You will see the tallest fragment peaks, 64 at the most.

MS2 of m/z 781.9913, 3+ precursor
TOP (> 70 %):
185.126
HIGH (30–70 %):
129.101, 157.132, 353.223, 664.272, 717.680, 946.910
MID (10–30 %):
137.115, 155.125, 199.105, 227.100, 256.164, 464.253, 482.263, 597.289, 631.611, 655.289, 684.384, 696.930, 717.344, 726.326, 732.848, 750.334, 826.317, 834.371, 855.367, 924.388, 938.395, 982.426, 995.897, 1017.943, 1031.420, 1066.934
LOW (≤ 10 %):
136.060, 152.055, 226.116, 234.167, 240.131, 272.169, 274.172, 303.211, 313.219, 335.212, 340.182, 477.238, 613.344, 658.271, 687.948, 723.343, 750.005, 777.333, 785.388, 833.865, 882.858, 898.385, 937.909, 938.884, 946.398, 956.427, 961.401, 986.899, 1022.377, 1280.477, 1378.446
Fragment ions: 137.115 -> y1-H2O, 155.125 -> y1, 157.132 -> a2, 185.126 -> b2, 199.105 -> internal PT, 227.100 -> internal PE, 240.131 -> internal AAP, 256.164 -> b3, 274.172 -> internal HK[+8.0142], 335.212 -> b4-H2O, 340.182 -> internal PEL, 353.223 -> b4, 464.253 -> b5-H2O, 477.238 -> internal PELH, 482.263 -> b5, 597.289 -> y5, 613.344 -> internal PELHK[+8.0142], 696.930 -> y17^3, 726.326 -> y6, 826.317 -> y14-H3PO4^2, 855.367 -> y7, 882.858 -> b16-H3PO4^2, 924.388 -> y8-H3PO4, 995.897 -> b18-H3PO4^2, 1022.377 -> y8, 1031.420 -> y18-H3PO4^2, 1066.934 -> y19-H3PO4^2, 1378.446 -> y12-H3PO4
Peptide call: IAAPELHK[+8.0142]GDS[+79.9663]DS[+79.9663]EEDEPTK[+8.0142]
Est. probability: 0.99
Mods: a heavy SILAC label on K8, phosphorylation on S11, phosphorylation on S13 and a heavy SILAC label on K20; Formula: C78[13C]12H144N20[15N]4O44P2; Calculated monoisotopic mass: 2342.9527 Da; Error: -0.3 ppm; Protein: Proline-rich protein PRCC (PRCC, Q92733); Protein positions: 147-166; Protein's organism: Homo sapiens

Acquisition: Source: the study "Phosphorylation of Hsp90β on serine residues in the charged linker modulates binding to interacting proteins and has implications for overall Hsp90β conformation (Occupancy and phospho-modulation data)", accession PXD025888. Species of origin: Homo sapiens. The experiment used Orbitrap Fusion as its mass spectrometer.